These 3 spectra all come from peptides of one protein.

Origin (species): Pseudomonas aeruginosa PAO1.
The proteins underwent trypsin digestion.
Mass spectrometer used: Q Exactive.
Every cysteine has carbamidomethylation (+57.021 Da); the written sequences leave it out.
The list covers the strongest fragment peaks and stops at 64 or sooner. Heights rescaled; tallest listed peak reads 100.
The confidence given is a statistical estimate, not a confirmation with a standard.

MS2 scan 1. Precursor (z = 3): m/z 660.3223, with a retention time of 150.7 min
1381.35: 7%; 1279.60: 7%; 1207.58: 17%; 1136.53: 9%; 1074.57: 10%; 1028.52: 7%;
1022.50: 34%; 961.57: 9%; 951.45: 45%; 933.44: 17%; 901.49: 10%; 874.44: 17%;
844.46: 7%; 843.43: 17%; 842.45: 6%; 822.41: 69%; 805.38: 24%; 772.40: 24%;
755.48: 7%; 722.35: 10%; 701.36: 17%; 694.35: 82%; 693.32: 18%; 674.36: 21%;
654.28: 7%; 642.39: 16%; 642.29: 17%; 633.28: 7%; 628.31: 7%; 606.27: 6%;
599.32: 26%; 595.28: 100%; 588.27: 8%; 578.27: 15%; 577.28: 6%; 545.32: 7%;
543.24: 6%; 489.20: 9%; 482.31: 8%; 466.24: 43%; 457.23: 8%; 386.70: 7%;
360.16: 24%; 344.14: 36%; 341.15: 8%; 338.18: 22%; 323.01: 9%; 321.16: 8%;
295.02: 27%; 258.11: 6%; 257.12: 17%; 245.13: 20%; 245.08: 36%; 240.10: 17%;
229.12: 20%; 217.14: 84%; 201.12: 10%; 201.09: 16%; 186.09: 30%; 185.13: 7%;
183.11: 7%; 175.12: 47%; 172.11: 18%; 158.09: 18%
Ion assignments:
175.12	y1 +R
338.18	y2 +Y
466.24	y3 +Q
595.28	y4 +E
694.35	y5 +V
822.41	y6 +Q
951.45	y7 +E
1022.50	y8 +A
1136.53	y9 +N
1207.58	y10 +A
245.13	b2 +ML
360.16	b3 +D
489.20	b4 +E
588.27	b5 +V
701.36	b6 +L
772.40	b7 +A
843.43	b8 +A
1028.52	b10 +NA
158.09	y1-17
321.16	y2-17
577.28	y4-18
805.38	y6-17
933.44	y7-18
217.14	a2
185.13	internal LA
186.09	internal AN
201.09	internal AE
201.12	internal LD-28
229.12	internal LD
240.10	internal EQ-18
245.08	internal DE
257.12	internal AAN
258.11	internal EQ
344.14	internal DEV
457.23	internal LDEV
Putative peptide: MLDEVLAANAEQVEQYR, almost certain, 99%

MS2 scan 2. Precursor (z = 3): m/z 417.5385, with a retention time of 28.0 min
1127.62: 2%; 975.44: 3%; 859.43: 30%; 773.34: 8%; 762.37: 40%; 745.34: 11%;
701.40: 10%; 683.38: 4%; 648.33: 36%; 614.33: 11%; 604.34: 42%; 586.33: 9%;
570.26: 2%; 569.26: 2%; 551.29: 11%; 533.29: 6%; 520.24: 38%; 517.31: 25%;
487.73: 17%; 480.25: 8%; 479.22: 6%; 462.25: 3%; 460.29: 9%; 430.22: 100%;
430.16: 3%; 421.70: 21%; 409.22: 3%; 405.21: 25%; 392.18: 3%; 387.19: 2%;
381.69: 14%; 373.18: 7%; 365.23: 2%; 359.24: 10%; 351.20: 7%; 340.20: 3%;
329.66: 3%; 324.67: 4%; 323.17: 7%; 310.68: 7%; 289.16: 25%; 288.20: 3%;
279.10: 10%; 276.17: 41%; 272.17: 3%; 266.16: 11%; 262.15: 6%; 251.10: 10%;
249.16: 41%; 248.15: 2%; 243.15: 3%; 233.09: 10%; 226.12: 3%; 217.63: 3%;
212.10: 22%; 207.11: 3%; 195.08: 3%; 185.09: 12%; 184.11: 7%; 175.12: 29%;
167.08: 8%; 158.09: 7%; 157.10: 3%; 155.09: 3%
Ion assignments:
175.12	y1 +R
276.17	y2 +T
405.21	y3 +E
520.24	y4 +D
648.33	y5 +K
324.67	y5^2+
762.37	y6 +N
381.69	y6^2+
859.43	y7 +P
430.22	y7^2+
487.73	y8^2+ +D
569.26	y9^2+ +Y
392.18	b3 +LYD
975.44	b8
158.09	y1-17
745.34	y6-17
373.18	y6-17^2+
421.70	y7-17^2+
479.22	b8-18^2+
249.16	a2
184.11	internal PN-28
212.10	internal PN
243.15	internal NK
251.10	internal YD-28
279.10	internal YD
340.20	internal PNK
Putative peptide: LYDPNKDETR, almost certain, 99%

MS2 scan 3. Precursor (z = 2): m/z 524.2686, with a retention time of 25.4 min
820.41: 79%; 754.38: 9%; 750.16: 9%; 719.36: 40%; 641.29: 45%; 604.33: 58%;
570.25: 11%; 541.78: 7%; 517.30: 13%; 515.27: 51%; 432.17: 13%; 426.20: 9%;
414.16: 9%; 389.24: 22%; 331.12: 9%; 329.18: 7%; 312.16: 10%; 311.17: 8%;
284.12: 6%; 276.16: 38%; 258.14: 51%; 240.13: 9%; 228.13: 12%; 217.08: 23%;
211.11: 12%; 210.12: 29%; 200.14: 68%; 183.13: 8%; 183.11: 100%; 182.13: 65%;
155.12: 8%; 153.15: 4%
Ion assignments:
276.16	y2 +EK
389.24	y3 +I
517.30	y5 +GA
604.33	y6 +S
719.36	y7 +D
820.41	y8 +T
228.13	b2 +QV
329.18	b3 +T
258.14	y2-18
210.12	b2-18
211.11	b2-17
311.17	b3-18
312.16	b3-17
426.20	b4-18
570.25	b6-18
641.29	b7-18
754.38	b8-18
200.14	a2
515.27	prec-18^2+
217.08	internal TD
331.12	internal DSGA
Putative peptide: QVTDSGAIEK, almost certain, 99%

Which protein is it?
Aspartyl/glutamyl-tRNA(Asn/Gln) amidotransferase subunit B (gatB, Q9HVT7).

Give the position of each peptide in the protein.
LYDPNKDETR (250-259), QVTDSGAIEK (414-423), MLDEVLAANAEQVEQYR (424-440).

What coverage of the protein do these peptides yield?
Residue count: 37 covered of 481 total (8%).